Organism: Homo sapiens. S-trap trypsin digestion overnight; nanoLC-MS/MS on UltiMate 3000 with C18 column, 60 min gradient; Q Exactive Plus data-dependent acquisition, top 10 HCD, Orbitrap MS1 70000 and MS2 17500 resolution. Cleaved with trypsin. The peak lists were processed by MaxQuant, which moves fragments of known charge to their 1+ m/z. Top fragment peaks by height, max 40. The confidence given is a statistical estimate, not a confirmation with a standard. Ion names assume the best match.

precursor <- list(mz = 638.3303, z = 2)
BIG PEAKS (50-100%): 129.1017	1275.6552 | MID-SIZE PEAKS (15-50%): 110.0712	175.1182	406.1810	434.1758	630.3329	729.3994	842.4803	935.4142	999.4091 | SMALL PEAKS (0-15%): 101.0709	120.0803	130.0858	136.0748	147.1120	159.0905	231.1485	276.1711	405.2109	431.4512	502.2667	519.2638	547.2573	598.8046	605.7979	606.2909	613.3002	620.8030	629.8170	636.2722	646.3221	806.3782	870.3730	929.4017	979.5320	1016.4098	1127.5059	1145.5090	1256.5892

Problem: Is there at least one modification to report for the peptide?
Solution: Yes. Modification(s): cyclisation to pyroglutamate on the N-terminus.

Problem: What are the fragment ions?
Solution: y1+ at 175.1182, y4+ at 502.2667, y5+ at 630.3329, y6+ at 729.3994, y7+ at 842.4803, y8+ at 979.5320, b4+ at 434.1758, b5+ at 547.2573, b6+ at 646.3221, y5-NH3+ at 613.3002, a4+ at 406.1810, a5+ at 519.2638, prec-NH3++ at 629.8170, prec+ at 1275.6552, imm Q at 101.0709, imm H at 110.0712

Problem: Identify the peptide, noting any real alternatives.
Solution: (pyro)-QANHIVQQAQR
Reliability: confident

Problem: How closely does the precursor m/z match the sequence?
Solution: The error is -1.5 ppm relative to the theoretical m/z of 638.3313.

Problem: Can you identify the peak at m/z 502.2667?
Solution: The peak at m/z 502.2667 is the ion y4+, which here means the last 4 residues (QAQR), charge 1+.

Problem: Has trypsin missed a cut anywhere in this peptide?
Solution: Zero missed sites.

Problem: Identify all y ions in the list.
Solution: y1, y4, y5, y6, y7 and y8.